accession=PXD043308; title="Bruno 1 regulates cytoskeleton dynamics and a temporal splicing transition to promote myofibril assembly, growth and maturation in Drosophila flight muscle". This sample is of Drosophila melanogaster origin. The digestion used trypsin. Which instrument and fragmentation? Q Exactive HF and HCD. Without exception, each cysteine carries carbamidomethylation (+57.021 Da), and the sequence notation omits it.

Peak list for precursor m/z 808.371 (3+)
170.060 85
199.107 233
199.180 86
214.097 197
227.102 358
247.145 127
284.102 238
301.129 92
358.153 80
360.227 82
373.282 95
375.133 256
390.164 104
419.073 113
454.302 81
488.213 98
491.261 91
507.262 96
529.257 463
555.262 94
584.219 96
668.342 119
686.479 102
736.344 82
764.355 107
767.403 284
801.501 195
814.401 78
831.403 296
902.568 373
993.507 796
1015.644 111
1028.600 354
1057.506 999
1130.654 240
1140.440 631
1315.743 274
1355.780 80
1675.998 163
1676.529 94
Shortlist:
- VFIM(+15.99)DNCEDLIPEYLNFM(+15.99)K, 99%
Calculated monoisotopic mass: 2422.0895 Da; Matched intensity: 47%; Bond coverage: 9 of 18; Protein's organism: Drosophila melanogaster
Peak assignments: b2 = 247.15; b3 = 360.23; int(PEY) = 390.16; y4-CH4SO = 491.26; b4 = 507.26; y8(2+) = 529.26; y4 = 555.26; y5 = 668.34; b6 = 736.34; y6 = 831.40; y8-CH4SO = 993.51; y8 = 1057.51; b9 = 1140.44
Probably co-isolated: WNGQDLTDLTVLIK (2+), giving b2 = 301.13; b3 = 358.15; y3 = 373.28; y6 = 686.48; y9 = 1015.64; y12 = 1315.74